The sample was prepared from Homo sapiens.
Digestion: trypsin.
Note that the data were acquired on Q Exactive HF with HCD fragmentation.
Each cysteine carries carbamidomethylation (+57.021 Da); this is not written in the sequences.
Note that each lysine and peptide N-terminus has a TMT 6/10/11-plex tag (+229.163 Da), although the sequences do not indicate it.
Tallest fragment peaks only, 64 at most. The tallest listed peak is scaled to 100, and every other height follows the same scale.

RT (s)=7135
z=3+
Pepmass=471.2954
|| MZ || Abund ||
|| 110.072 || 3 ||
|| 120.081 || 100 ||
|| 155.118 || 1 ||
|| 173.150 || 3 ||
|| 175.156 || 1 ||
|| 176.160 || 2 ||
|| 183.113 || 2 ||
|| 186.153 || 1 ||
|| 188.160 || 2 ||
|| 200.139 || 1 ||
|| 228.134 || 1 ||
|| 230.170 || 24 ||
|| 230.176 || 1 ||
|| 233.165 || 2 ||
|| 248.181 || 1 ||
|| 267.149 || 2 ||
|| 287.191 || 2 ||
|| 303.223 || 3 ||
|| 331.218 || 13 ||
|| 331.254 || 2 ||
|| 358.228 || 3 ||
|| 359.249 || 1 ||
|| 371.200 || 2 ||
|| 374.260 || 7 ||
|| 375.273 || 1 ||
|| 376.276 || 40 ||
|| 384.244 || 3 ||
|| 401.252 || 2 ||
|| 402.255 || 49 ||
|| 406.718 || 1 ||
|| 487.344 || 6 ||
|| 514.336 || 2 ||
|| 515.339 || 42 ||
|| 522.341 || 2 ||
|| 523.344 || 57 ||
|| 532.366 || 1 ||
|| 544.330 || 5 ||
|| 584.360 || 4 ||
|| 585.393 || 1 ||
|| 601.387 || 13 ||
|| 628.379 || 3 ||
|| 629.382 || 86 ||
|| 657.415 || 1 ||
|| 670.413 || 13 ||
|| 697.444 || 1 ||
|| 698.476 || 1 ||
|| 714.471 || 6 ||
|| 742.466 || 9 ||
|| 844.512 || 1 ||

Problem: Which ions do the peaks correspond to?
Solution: [(120.081, "immonium F"), (629.382, "b4"), (523.344, "y2"), (402.255, "b2"), (515.339, "b3"), (376.276, "y1"), (230.170, "cleaved tag"), (670.413, "y3"), (601.387, "a4"), (331.218, "b1"), (742.466, "b5"), (374.260, "a2"), (487.344, "a3"), (714.471, "a5"), (303.223, "a1"), (384.244, "b2-H2O"), (200.139, "internal-LN-CO"), (359.249, "y1-NH3"), (228.134, "internal-LN")]

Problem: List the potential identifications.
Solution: TALNLFFK (confident)

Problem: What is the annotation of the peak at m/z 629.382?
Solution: At m/z 629.382 the ion is b4, which denotes the first 4 residues (TALN), charge 1+.

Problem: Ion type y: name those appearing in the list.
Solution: y1, y2 and y3.